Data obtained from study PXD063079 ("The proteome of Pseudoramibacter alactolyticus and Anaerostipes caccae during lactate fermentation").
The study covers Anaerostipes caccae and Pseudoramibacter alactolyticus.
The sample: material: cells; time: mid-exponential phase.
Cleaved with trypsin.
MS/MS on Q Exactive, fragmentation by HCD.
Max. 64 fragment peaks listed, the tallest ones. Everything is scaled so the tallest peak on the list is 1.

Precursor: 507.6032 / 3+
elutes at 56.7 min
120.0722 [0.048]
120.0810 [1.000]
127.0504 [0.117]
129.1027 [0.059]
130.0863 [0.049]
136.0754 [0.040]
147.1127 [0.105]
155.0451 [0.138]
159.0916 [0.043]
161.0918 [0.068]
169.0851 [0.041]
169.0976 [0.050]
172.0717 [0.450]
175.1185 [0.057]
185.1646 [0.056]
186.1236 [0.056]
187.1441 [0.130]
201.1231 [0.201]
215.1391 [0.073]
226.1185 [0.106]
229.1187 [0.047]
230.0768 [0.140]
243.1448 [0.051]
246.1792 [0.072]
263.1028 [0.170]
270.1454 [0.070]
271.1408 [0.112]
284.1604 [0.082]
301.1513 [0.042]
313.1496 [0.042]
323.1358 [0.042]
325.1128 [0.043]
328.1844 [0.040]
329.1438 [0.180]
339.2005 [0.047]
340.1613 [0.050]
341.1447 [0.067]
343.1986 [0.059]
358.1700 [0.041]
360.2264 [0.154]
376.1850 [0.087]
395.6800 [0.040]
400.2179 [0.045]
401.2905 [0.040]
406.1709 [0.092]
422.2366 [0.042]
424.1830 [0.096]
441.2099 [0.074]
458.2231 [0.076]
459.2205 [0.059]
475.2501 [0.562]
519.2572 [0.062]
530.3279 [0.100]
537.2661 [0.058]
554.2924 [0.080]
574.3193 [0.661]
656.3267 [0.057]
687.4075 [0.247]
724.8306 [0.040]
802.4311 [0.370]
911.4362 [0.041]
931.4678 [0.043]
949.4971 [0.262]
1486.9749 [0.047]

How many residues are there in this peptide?
Its length is 14 residues.

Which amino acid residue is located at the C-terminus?
Residue: lysine (K).

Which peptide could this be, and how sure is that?
GNVSTIFDLVDNVK
Confidence in the match: 99%

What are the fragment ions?
120.08: immonium F; 129.10: y1-H2O; 130.09: y1-NH3; 147.11: y1; 155.05: b2-NH3; 172.07: b2; 187.14: internal TI-CO; 201.12: internal DL-CO; 215.14: internal TI; 229.12: internal DL; 230.08: internal DN; 243.14: a3; 246.18: y2; 263.10: internal FD; 271.14: b3; 301.15: internal NVS; 328.18: internal DLV; 329.14: internal VDN; 340.16: b4-H2O; 341.14: b4-NH3; 343.20: y3-NH3; 358.17: b4; 360.23: y3; 376.19: internal IFD; 441.21: b5-H2O; 458.22: y4-NH3; 459.22: b5; 475.25: y4; 554.29: b6-H2O; 574.32: y5; 687.41: y6; 802.43: y7; 949.50: y8

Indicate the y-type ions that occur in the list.
y1, y2, y3, y4, y5, y6, y7 and y8.

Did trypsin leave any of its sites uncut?
Count: 0.